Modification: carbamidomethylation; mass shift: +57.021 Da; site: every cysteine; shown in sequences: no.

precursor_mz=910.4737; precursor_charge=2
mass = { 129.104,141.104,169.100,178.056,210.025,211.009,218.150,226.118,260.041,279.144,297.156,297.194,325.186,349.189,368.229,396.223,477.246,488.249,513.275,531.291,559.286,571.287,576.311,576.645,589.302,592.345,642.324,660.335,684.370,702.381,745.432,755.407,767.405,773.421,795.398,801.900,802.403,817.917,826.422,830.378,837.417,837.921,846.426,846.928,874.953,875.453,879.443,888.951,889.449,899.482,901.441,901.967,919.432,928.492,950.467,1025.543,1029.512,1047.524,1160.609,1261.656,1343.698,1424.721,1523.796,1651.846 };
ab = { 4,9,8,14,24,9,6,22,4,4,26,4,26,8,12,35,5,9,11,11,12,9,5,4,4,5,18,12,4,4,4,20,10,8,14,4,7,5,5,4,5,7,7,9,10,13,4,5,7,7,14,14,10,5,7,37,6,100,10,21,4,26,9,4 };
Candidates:
1. APQVYTIPPPKEQMAK and a sodium ion in place of a proton (+21.982 Da), position not fixed by the fragments (fairly high)
Observed mass: 1818.933 Da
Labelled peaks: y2 218.150 | y3 349.189 | y4 477.246 | y8 950.467 | y9 1047.524 | y10 1160.609 | y11 1261.656 | y12 1424.721 | y13 1523.796 | y14 1651.846 | y14²⁺ 826.422 | y15²⁺ 874.953 | b2 169.100 | b3 297.156 | b4 396.223 | b5 559.286 | b6 660.335 | b7 773.421 | b12 1343.698 | b14²⁺ 801.900 | b15²⁺ 837.417 | y9-H2O 1029.512 | y14-NH3²⁺ 817.917 | b3-H2O 279.144 | b6-H2O 642.324 | b7-H2O 755.407 | a2 141.104 | a4 368.229 | a5 531.291 | precursor-NH3²⁺ 901.967 | internal PQ 226.118 | internal PQV 325.186 | internal PQVY 488.249 | internal PPPKE[+21.9819] 571.287 | internal PQVYTI 702.381 | b14²⁺ iso1 802.403 | b15²⁺ iso1 837.921 | y15²⁺ iso1 875.453

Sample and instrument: Species in the dataset: Homo sapiens and Mus musculus. The digest was prepared with trypsin. The instrument in this experiment was Q Exactive.